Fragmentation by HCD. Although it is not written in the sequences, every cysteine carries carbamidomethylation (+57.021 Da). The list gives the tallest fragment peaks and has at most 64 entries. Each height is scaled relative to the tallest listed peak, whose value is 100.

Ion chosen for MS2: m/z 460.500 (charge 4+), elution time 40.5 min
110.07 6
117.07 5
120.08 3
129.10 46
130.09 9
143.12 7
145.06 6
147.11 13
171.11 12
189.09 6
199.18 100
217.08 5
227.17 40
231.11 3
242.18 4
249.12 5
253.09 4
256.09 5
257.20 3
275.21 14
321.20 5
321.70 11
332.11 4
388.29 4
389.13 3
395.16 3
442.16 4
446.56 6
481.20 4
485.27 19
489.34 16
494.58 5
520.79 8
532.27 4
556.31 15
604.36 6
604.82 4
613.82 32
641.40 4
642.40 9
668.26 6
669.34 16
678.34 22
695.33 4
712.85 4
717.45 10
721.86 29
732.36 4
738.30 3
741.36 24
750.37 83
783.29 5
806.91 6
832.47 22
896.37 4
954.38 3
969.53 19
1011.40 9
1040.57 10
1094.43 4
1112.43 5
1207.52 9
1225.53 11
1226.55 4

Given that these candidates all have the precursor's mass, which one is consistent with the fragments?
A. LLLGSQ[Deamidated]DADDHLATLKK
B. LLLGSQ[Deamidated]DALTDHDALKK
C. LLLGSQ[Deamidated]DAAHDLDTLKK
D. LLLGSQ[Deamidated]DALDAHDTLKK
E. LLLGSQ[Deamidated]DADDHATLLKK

Choose C, LLLGSQ[Deamidated]DAAHDLDTLKK.

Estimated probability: 99%
Peaks accounted for: imm. H at 110.07, internal-GS-28 at 117.07, y1-18 at 129.10, y1-17 at 130.09, internal-LG-28 at 143.12, internal-GS at 145.06, y1 at 147.11, internal-LG at 171.11, internal-SQ[Deamidated]-28 at 189.09, a2 at 199.18, internal-SQ[Deamidated] at 217.08, b2 at 227.17, internal-LK at 242.18, internal-HD at 253.09, y2-18 at 257.20, y2 at 275.21, internal-SQ[Deamidated]D at 332.11, y3 at 388.29, internal-GSQ[Deamidated]D at 389.13, internal-DAAH at 395.16, internal-HDLD at 481.20, y8^2 at 485.27, y4 at 489.34, y9^2 at 520.79, y10^2 at 556.31, y5 at 604.36, y11-18^2 at 604.82, y11^2 at 613.82, y12-18^2 at 669.34, y12^2 at 678.34, y13-18^2 at 712.85, y6 at 717.45, y13^2 at 721.86, y14-18^2 at 741.36, y14^2 at 750.37, y15^2 at 806.91, y7 at 832.47, y8 at 969.53, y9 at 1040.57